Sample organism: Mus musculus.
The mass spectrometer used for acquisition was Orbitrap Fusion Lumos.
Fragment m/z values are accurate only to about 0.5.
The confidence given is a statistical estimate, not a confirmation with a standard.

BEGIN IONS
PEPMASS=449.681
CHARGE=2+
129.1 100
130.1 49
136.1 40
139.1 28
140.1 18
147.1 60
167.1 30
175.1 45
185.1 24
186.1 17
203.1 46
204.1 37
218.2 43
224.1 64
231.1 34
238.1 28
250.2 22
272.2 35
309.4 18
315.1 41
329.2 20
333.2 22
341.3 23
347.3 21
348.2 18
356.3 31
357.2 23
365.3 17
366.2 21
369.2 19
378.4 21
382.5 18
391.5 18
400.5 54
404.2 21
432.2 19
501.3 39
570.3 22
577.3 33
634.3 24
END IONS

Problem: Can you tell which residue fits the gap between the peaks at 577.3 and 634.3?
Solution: Gap of 57.0 observed, consistent with residue mass 57.0 for glycine (G).

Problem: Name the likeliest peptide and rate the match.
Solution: S(+79.97)PGTEEAK
Probability: 0.99

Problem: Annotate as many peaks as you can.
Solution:
  129.1 y1-H2O+
  224.1 b3-H3PO4+
  147.1 y1+
  400.5 p-H3PO4++
  218.2 y2+
  577.3 y5+
  167.1 b2-H3PO4+
  634.3 y6+
  347.3 y3+
  366.2 y7++
  329.2 y3-H2O+

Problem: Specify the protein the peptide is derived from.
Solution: [F-actin]-monooxygenase MICAL3 (Mical3, Q8CJ19), residues 1171 to 1178 (shared; other genes: 1).

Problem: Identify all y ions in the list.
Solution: y1, y2, y3, y5, y6 and y7.

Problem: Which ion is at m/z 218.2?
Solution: mz=218.2; ion=y2+; description=the last 2 residues (AK), charge 1+